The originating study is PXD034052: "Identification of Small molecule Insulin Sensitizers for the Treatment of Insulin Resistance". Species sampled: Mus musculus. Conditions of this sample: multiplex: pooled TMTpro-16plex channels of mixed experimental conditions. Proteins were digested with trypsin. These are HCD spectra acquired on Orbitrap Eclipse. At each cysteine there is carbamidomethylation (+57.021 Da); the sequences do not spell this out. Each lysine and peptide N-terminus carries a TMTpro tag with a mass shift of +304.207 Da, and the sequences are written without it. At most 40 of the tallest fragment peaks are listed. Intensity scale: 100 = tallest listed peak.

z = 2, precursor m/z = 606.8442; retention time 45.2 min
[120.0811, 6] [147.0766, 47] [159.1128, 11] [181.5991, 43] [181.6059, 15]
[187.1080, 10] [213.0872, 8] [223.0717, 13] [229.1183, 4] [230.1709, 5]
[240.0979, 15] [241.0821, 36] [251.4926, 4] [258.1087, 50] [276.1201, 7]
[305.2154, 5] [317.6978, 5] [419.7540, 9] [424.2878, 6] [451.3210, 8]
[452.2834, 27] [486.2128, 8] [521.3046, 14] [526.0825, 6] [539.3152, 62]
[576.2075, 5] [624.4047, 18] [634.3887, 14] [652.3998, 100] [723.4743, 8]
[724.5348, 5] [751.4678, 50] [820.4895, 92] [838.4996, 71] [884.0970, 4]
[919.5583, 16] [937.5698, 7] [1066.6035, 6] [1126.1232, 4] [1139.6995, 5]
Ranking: {"FSLVSVEQ": "99%"}
Modified residues: only the fixed ones | Molecular formula: C49[13C]7H90N10[15N]2O17 | Mass error: +1.3 ppm | Backbone bonds with an ion: 7 of 7 | Protein: Intermembrane lipid transfer protein VPS13C (Vps13c, Q8BX70) | Position in protein: 1787-1794 | Species: Mus musculus | Observed mass: 1211.674 Da | Peptide ends: one end was not made by the enzyme | Stretches of unproven order: none
Peak annotations:
| m/z | ion |
|---|---|
| 120.0811 | imm. F |
| 147.0766 | y1 |
| 159.1128 | int(VS-CO) |
| 187.1080 | int(VS) |
| 229.1183 | int(VE) |
| 258.1087 | y2-H2O |
| 276.1201 | y2 |
| 305.2154 | intact tag |
| 424.2878 | a1 |
| 452.2834 | b1 |
| 521.3046 | b2-H2O |
| 539.3152 | b2 |
| 624.4047 | a3 |
| 634.3887 | b3-H2O |
| 652.3998 | b3 |
| 723.4743 | a4 |
| 751.4678 | b4 |
| 820.4895 | b5-H2O |
| 838.4996 | b5 |
| 919.5583 | b6-H2O |
| 937.5698 | b6 |
| 1066.6035 | b7 |